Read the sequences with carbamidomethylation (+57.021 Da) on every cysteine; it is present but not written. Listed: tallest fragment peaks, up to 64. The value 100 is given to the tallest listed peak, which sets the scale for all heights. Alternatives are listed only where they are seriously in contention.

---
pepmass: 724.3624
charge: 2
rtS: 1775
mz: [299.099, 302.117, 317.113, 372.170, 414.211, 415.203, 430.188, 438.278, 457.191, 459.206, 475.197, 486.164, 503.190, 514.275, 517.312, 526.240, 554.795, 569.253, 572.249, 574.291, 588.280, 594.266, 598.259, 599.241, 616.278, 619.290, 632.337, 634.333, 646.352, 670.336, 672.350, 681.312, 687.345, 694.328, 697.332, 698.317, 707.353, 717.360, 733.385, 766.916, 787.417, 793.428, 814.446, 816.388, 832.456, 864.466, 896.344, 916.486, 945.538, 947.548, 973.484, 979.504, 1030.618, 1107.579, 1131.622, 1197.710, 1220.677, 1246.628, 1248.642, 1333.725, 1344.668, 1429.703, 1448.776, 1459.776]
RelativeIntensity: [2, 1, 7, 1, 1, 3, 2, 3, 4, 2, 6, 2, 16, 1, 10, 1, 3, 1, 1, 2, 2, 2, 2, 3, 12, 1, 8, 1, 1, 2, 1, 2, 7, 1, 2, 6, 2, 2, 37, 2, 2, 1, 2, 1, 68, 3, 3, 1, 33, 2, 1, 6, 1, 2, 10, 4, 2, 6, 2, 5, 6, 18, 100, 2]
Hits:
1. NSDWIVTDGATLR | 99%
Modified residues: none; Theoretical neutral mass: 1446.7103 Da; Precursor mass error: -0.0 ppm; Intensity explained: 53%; Bonds covered: 7 of 12; Observed mass: 1446.710 Da; Order not fixed by the main ion series: N1-S2, G9-R13
Fragment matches:
- 299.10: b3-H2O
- 302.12: DW internal
- 317.11: b3
- 475.20: a4
- 486.16: b4-NH3
- 503.19: b4
- 517.31: y5
- 588.28: a5
- 598.26: b5-H2O
- 599.24: b5-NH3
- 616.28: b5
- 632.34: y6
- 697.33: b6-H2O
- 698.32: b6-NH3
- 733.39: y7
- 814.45: y8-H2O
- 816.39: b7
- 832.46: y8
- 945.54: y9
- 1131.62: y10
- 1246.63: y11

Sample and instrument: The sample analysed here came from Phytophthora nicotianae. Recorded for this sample: material: zoospore flagella membrane fraction; time: zoospore stage; medium: V8 liquid medium, then 2% water agar for 7 days, zoospores released in water; extract: membrane-enriched (Mem-PER), SDS-PAGE gel band in-gel tryptic digest. The peptides come from proteins digested with trypsin. MS instrument: timsTOF Pro.